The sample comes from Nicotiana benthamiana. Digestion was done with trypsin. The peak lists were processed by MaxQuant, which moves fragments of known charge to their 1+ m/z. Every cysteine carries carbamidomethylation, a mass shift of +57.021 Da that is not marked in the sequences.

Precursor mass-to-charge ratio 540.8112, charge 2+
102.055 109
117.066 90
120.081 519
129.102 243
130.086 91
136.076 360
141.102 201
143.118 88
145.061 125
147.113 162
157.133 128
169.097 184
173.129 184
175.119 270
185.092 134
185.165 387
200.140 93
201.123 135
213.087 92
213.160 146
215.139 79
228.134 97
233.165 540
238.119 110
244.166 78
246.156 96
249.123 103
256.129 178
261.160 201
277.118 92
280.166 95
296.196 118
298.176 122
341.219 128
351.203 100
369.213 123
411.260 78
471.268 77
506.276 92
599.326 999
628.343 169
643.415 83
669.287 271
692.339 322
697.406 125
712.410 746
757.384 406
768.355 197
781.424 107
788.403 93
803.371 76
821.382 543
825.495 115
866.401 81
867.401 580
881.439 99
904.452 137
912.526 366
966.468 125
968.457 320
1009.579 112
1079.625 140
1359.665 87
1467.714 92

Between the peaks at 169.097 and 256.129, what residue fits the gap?
Subtraction gives 87.032, which matches the residue mass of serine (S) (87.032).

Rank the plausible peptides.
* APSILGAAPQR	firm

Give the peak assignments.
* 175.119 = y1
* 471.268 = y4
* 599.326 = y6
* 712.410 = y7
* 825.495 = y8
* 912.526 = y9
* 1009.579 = y10
* 169.097 = b2
* 256.129 = b3
* 369.213 = b4
* 238.119 = b3-H2O
* 351.203 = b4-H2O
* 141.102 = a2
* 228.134 = a3
* 341.219 = a4
* 280.166 = internal PSI-H2O
* 298.176 = internal PSI
* 411.260 = internal PSIL

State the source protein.
Cell division cycle and apoptosis regulator protein 1 (LOC104220793, A0A1U7VYJ3, Nicotiana sylvestris), residues 281 to 291; number of other genes with the same peptide: 2.

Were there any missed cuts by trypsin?
No missed cleavages.

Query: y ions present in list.
y1, y4, y6, y7, y8, y9 and y10.

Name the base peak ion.
The annotation at m/z 599.326 is y6, which stands for the last 6 residues (GAAPQR), charge 1+.